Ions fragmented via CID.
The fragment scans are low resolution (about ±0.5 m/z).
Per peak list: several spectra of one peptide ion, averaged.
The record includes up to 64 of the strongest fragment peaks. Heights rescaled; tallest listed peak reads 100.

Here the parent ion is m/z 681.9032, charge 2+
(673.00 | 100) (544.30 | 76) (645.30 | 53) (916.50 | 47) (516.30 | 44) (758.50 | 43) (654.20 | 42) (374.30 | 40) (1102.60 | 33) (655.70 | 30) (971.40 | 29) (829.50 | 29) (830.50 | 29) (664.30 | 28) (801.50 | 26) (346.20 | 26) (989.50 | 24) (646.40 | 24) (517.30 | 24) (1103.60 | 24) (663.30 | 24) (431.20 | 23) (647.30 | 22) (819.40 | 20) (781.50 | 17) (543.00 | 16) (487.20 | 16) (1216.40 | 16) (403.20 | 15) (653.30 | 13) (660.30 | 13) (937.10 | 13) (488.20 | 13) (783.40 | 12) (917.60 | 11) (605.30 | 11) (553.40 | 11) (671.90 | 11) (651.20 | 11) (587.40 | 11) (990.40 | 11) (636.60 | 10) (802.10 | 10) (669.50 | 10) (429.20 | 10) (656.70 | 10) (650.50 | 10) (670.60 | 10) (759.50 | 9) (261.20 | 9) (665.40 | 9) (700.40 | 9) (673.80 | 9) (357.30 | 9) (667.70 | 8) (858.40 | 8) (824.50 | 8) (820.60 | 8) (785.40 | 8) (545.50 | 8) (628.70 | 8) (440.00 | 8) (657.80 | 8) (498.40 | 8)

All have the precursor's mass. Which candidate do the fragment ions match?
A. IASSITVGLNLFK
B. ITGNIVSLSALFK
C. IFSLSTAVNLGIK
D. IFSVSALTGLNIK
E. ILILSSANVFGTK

(D)

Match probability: 99%
Matched peaks: 261.20 -> b2, 374.30 -> y3, 429.20 -> b4-H2O, 487.20 -> y4, 516.30 -> b5-H2O, 544.30 -> y5, 605.30 -> b6, 645.30 -> y6, 646.40 -> y6 iso1, 673.00 -> precursor-H2O++, 700.40 -> b7-H2O, 758.50 -> y7, 759.50 -> y7 iso1, 801.50 -> b8-H2O, 819.40 -> b8, 820.60 -> b8 iso1, 829.50 -> y8, 858.40 -> b9-H2O, 916.50 -> y9, 917.60 -> y9 iso1, 989.50 -> b10, 990.40 -> b10 iso1, 1102.60 -> y11